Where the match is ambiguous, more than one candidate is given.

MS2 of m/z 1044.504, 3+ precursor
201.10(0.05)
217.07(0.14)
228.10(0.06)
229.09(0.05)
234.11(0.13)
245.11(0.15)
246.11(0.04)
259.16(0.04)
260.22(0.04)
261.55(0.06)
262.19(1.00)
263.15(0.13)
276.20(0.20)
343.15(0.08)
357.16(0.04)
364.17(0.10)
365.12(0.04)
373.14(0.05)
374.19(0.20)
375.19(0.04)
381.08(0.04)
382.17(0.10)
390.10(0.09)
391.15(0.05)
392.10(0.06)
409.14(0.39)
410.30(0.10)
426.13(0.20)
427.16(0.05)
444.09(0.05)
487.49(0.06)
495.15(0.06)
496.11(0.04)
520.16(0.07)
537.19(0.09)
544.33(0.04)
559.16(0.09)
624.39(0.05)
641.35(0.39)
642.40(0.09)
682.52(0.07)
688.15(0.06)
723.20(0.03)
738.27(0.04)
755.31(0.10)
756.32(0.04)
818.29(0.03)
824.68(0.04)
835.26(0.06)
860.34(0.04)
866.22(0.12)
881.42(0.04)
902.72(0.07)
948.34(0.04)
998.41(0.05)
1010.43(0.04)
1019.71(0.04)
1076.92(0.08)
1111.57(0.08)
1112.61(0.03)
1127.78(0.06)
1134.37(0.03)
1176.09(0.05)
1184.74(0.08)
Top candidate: FNFQPMNTDEFINAVHDLNENPGINIK
Confidence in the match: very strong
Modified residues: none
Molecular formula: C139H207N37O44S
Bonds covered: 11 of 26
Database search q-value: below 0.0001
Source protein: Uncharacterized protein (zpbO, S5DW22)
Protein positions: 250-276
Precursor neutral mass: 3130.490 Da
Residues whose order the peaks leave open: F1-N2, P5-T8, D9-D17, N19-E20, G23-I24, I26-K27
Annotated peaks: a_2+ (234.11), b_2-NH3+ (245.11), y_2+ (260.22), b_2+ (262.19), y_3-NH3+ (357.16), y_3+ (374.19), y_3+ iso1 (375.19), a_3+ (381.08), b_3-NH3+ (392.10), b_3+ (409.14), b_3+ iso1 (410.30), b_4-NH3+ (520.16), b_4+ (537.19), y_5+ (544.33), y_6-NH3+ (624.39), y_6+ (641.35), y_6+ iso1 (642.40), y_7+ (755.31), y_7+ iso1 (756.32), y_9+ (998.41), y_19++ (1076.92), y_10+ (1111.57), y_10+ iso1 (1112.61)

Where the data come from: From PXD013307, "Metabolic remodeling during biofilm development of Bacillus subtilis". This one is from Bacillus subtilis subsp. subtilis NCIB 3610 = ATCC 6051 = DSM 10. Sample conditions: strain: NCIB 3610; material: pellicle biofilm cells; time: 28 h. The enzyme used for digestion was trypsin. Ions fragmented via HCD. Expect fragment mass errors of up to 0.5 m/z.